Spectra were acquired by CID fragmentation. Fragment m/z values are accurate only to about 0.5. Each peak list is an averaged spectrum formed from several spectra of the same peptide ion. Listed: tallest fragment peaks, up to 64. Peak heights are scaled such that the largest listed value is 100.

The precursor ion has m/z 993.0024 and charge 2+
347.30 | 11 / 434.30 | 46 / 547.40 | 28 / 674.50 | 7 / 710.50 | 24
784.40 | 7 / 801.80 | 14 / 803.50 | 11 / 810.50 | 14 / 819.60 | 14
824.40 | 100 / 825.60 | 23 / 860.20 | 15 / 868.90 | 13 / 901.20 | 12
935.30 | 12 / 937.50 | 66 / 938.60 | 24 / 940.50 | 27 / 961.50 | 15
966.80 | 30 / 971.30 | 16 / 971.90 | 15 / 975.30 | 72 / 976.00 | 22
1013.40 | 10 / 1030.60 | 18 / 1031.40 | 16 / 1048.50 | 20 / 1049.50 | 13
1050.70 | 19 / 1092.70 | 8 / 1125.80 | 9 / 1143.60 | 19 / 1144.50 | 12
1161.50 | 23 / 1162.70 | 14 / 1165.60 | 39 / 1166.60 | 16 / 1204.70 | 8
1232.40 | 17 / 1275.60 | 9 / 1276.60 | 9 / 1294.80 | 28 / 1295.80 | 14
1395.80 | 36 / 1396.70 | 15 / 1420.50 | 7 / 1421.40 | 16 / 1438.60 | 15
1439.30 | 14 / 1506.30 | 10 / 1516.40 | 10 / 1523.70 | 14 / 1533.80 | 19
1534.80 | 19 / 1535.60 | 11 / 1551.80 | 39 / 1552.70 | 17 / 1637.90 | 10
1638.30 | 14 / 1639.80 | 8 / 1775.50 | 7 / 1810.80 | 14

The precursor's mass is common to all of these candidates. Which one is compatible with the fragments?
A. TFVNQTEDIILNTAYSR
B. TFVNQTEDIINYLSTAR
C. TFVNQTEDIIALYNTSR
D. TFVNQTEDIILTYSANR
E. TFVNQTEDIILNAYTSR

TFVNQTEDIINYLSTAR, candidate B.

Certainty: 0.99
Ions assigned: {"y3": 347.30, "y4": 434.30, "y5": 547.40, "b6-NH3": 674.50, "y6": 710.50, "b7-NH3": 803.50, "y14²⁺": 819.60, "y7": 824.40, "y7 iso1": 825.60, "y15²⁺": 868.90, "b8": 935.30, "y8": 937.50, "y8 iso1": 938.60, "b9-H2O": 1030.60, "b9": 1048.50, "b9 iso1": 1049.50, "y9": 1050.70, "b10-H2O": 1143.60, "b10-H2O iso1": 1144.50, "b10": 1161.50, "b10 iso1": 1162.70, "y10": 1165.60, "y10 iso1": 1166.60, "b11": 1275.60, "y11-H2O": 1276.60, "y11": 1294.80, "y11 iso1": 1295.80, "y12": 1395.80, "y12 iso1": 1396.70, "b12-H2O": 1420.50, "b12": 1438.60, "y13": 1523.70, "b13-H2O": 1533.80, "b13": 1551.80, "b13 iso1": 1552.70, "y14": 1637.90, "b16": 1810.80}